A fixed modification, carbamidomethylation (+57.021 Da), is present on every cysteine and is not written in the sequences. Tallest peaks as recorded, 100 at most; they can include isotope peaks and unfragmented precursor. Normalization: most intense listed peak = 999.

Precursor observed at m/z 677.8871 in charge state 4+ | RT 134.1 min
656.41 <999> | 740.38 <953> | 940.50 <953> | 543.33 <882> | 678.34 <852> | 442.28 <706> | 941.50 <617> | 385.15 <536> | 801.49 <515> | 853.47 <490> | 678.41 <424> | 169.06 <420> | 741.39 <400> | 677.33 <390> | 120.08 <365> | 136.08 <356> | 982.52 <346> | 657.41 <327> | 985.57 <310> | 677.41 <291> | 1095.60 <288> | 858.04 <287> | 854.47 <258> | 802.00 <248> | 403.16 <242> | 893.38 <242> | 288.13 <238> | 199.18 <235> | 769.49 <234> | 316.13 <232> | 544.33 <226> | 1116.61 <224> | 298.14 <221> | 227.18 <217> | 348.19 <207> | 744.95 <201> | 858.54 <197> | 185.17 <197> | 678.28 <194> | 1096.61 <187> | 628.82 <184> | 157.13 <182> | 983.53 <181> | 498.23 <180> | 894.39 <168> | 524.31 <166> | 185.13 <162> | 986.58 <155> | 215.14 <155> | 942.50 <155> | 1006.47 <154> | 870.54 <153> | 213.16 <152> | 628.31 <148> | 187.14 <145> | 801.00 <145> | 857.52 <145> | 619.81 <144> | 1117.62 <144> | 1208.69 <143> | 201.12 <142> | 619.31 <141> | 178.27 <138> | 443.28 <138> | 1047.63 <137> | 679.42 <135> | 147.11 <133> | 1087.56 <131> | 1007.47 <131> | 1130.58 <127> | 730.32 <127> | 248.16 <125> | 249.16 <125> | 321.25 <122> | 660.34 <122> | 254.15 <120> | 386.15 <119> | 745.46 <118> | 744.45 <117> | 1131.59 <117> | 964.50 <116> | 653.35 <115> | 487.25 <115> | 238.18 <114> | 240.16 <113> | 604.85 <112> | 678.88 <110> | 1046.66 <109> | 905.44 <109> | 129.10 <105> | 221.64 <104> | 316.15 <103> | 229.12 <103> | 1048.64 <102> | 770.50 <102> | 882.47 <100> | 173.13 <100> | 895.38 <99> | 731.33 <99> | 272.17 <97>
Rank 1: LVNTPLTENILIASLMDTLITPAVR, 0.99
Calculated mass: 2707.5194 Da
Error: -0.0 ppm
Explained intensity: 27%
Backbone bonds with an ion: 11 of 24
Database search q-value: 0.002
Protein: Condensin complex subunit 3 (YCG1, Q06680)
Organism: Saccharomyces cerevisiae
Observed mass: 2707.519 Da
Specificity: one end was not made by the enzyme
Stretches of unproven order: L1-V2, N3-N9, I12-L15, P22-R25
Assigned peaks: y6 (656.41), y5 (543.33), y4 (442.28), b9 (982.52), y6 13C (657.41), y9 (985.57), b10 (1095.60), y7 (769.49), y5 13C (544.33), y10 (1116.61), a2 (185.17), b10 13C (1096.61), b9 13C (983.53), y9 13C (986.58), y8 (870.54), b2 (213.16), y10 13C (1117.62), b11 (1208.69), y4 13C (443.28), b9-H2O (964.50), y4++ (221.64), y7 13C (770.50)

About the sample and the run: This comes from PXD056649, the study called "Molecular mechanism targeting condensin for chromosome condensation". The material is from Saccharomyces cerevisiae. Proteins were proteolysed with trypsin. Measured on Orbitrap Fusion Lumos.